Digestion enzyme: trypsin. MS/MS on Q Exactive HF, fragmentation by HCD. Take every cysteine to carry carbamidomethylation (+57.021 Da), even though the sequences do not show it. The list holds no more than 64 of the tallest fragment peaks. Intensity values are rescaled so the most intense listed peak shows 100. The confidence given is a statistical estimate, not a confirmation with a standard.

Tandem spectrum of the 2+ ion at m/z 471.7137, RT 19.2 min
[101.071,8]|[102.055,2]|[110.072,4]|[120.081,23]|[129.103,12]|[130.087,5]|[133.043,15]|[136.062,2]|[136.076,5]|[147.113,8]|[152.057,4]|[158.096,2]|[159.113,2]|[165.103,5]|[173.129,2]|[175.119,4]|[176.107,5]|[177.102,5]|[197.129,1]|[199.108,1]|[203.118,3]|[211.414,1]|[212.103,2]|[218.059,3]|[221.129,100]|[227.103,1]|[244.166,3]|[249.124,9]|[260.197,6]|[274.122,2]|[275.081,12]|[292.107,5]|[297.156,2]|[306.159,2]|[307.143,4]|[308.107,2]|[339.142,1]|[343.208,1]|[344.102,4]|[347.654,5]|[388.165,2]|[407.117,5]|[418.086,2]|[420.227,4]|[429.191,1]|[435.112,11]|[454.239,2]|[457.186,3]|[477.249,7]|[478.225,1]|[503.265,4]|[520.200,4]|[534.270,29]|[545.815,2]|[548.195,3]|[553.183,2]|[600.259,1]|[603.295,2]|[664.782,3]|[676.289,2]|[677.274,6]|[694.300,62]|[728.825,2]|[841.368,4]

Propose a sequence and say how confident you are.
TFCGGCLK
Probability: 0.99
Runners-up: none found

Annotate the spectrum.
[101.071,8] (n/a)|[102.055,2] (n/a)|[110.072,4] (n/a)|[120.081,23] (imm. F)|[129.103,12] (y1-H2O)|[130.087,5] (y1-NH3)|[133.043,15] (imm. C(cam))|[136.062,2] (n/a)|[136.076,5] (n/a)|[147.113,8] (y1)|[152.057,4] (n/a)|[158.096,2] (n/a)|[159.113,2] (n/a)|[165.103,5] (n/a)|[173.129,2] (n/a)|[175.119,4] (n/a)|[176.107,5] (n/a)|[177.102,5] (n/a)|[197.129,1] (n/a)|[199.108,1] (n/a)|[203.118,3] (n/a)|[211.414,1] (n/a)|[212.103,2] (n/a)|[218.059,3] (internal CG)|[221.129,100] (a2)|[227.103,1] (n/a)|[244.166,3] (n/a)|[249.124,9] (b2)|[260.197,6] (y2)|[274.122,2] (internal CL)|[275.081,12] (internal CGG)|[292.107,5] (n/a)|[297.156,2] (n/a)|[306.159,2] (n/a)|[307.143,4] (n/a)|[308.107,2] (internal FC)|[339.142,1] (y6-NH3 2+)|[343.208,1] (n/a)|[344.102,4] (n/a)|[347.654,5] (y6 2+)|[388.165,2] (internal GGCL)|[407.117,5] (n/a)|[418.086,2] (n/a)|[420.227,4] (y3)|[429.191,1] (n/a)|[435.112,11] (internal CGGC)|[454.239,2] (n/a)|[457.186,3] (n/a)|[477.249,7] (y4)|[478.225,1] (n/a)|[503.265,4] (n/a)|[520.200,4] (n/a)|[534.270,29] (y5)|[545.815,2] (n/a)|[548.195,3] (n/a)|[553.183,2] (n/a)|[600.259,1] (n/a)|[603.295,2] (n/a)|[664.782,3] (n/a)|[676.289,2] (n/a)|[677.274,6] (y6-NH3)|[694.300,62] (y6)|[728.825,2] (n/a)|[841.368,4] (y7)